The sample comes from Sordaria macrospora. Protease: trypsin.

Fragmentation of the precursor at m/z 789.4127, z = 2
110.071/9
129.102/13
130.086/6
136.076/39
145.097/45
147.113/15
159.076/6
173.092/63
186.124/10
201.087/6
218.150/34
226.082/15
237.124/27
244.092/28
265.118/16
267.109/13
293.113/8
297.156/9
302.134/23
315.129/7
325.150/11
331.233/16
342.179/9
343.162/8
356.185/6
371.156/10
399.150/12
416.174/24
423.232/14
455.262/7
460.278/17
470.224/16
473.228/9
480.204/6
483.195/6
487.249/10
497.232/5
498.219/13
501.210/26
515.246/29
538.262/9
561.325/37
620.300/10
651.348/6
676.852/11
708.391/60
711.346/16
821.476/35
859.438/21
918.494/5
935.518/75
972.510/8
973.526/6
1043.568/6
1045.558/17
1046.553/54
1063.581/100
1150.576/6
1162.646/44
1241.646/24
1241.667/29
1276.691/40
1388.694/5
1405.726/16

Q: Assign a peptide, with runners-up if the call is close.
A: TAENVQNLFTEIAK
Est. probability: 99%

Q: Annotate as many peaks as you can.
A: 147.113: y1 | 218.150: y2 | 331.233: y3 | 460.278: y4 | 561.325: y5 | 708.391: y6 | 821.476: y7 | 935.518: y8 | 1063.581: y9 | 1162.646: y10 | 1276.691: y11 | 1405.726: y12 | 173.092: b2 | 302.134: b3 | 416.174: b4 | 515.246: b5 | 129.102: y1-H2O | 130.086: y1-NH3 | 918.494: y8-NH3 | 1045.558: y9-H2O | 1046.553: y9-NH3 | 1388.694: y12-NH3 | 399.150: b4-NH3 | 497.232: b5-H2O | 498.219: b5-NH3 | 145.097: a2 | 487.249: a5 | 201.087: internal-AE | 226.082: internal-EN-H2O | 244.092: internal-EN | 315.129: internal-AEN | 325.150: internal-ENV-H2O | 342.179: internal-NVQ | 343.162: internal-ENV | 455.262: internal-VQNL
Probable co-eluting peptide: HESFPISTGEEYEYDQPTALAHIDFTR, charge 4, m/z 789.12; its peaks: 267.109: b2 | 423.232: y3 | 501.210: b4 | 538.262: y4 | 651.348: y5 | 711.346: b6 | 859.438: y7 | 1043.568: y9 | 1241.667: y11